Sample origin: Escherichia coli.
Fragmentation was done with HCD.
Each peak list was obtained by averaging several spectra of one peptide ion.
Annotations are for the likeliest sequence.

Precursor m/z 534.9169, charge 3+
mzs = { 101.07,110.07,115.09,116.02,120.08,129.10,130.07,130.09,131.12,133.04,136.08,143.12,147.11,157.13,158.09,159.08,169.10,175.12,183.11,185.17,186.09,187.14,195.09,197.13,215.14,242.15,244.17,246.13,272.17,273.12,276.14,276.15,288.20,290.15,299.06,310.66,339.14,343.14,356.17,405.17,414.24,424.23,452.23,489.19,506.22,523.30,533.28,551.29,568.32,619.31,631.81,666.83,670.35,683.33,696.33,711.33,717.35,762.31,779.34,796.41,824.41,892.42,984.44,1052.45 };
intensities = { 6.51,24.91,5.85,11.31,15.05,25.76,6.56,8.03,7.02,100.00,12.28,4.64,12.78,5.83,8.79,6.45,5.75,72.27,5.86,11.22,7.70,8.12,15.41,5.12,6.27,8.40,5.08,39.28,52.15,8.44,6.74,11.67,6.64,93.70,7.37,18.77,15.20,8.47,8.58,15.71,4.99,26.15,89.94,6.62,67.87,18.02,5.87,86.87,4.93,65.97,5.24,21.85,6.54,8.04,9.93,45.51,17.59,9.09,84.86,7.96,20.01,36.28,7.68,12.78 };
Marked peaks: 175.12 is y1 +R; 290.15 is y2 +D; 405.17 is y3 +D; 506.22 is y4 +T; 619.31 is y5 +I; 779.34 is y6 +C[Carbamidomethyl]; 892.42 is y7 +L; 1052.45 is y8 +C[Carbamidomethyl]; 195.09 is b2 +HG; 339.14 is b4 +SG; 452.23 is b5 +I; 551.29 is b6 +V; 276.15 is b6(2+); 711.33 is b7 +C[Carbamidomethyl]; 356.17 is b7(2+); 824.41 is b8 +L; 984.44 is b9 +C[Carbamidomethyl]; 158.09 is y1-17; 273.12 is y2-17; 489.19 is y4-17; 762.31 is y6-17; 533.28 is b6-18; 424.23 is a5; 523.30 is a6; 683.33 is a7; 796.41 is a8; 187.14 is internal IT-28; 197.13 is internal IT-18; 215.14 is internal IT; 110.07 is H immonium; 133.04 is C(cam) immonium
Best hit: HGSGIVC[Carbamidomethyl]LC[Carbamidomethyl]ITDDR 99%
Calculated monoisotopic mass: 1601.7290 Da
Bond coverage: 11 of 13
Order taken from the database: H1-G2, S3-G4